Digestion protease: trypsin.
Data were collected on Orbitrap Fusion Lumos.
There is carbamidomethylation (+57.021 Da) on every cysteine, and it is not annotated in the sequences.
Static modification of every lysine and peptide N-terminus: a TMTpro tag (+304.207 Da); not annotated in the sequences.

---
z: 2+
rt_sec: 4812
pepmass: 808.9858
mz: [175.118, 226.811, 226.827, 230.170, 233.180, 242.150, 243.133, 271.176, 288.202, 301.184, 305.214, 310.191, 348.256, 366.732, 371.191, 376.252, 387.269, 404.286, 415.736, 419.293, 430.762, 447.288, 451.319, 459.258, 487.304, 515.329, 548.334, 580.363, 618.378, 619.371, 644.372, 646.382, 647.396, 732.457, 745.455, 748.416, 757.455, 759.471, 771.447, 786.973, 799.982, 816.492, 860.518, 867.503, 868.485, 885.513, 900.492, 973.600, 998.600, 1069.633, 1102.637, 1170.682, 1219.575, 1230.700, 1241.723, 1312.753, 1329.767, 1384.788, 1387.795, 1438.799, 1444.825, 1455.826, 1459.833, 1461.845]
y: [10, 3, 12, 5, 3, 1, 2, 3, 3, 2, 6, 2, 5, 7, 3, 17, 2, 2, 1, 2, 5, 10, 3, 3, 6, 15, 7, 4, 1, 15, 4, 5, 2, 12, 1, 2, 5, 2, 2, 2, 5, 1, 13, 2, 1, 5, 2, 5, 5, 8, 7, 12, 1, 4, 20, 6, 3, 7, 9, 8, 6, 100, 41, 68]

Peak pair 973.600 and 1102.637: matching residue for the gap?
Gap of 129.037 observed, consistent with residue mass 129.043 for glutamate (E).

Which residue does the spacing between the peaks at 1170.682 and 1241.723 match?
Between the peaks lies a gap of 71.041, matching alanine (A), for which the residue mass is 71.037.

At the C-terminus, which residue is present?
It is arginine (R).

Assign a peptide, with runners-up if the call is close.
  AATALQLEQVLR (prob. 0.99)

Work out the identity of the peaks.
175.118 (y1); 271.176 (y2-NH3); 288.202 (y2); 305.214 (whole tag); 348.256 (a1); 371.191 (internal QLE); 376.252 (b1); 387.269 (y3); 419.293 (a2); 447.288 (b2); 515.329 (y4); 548.334 (b3); 619.371 (b4); 644.372 (y5); 732.457 (b5); 757.455 (y6); 799.982 (p-H2O^2); 860.518 (b6); 867.503 (y7-H2O); 868.485 (y7-NH3); 885.513 (y7); 973.600 (b7); 998.600 (y8); 1069.633 (y9); 1102.637 (b8); 1170.682 (y10); 1230.700 (b9); 1241.723 (y11); 1312.753 (b10-NH3); 1329.767 (b10)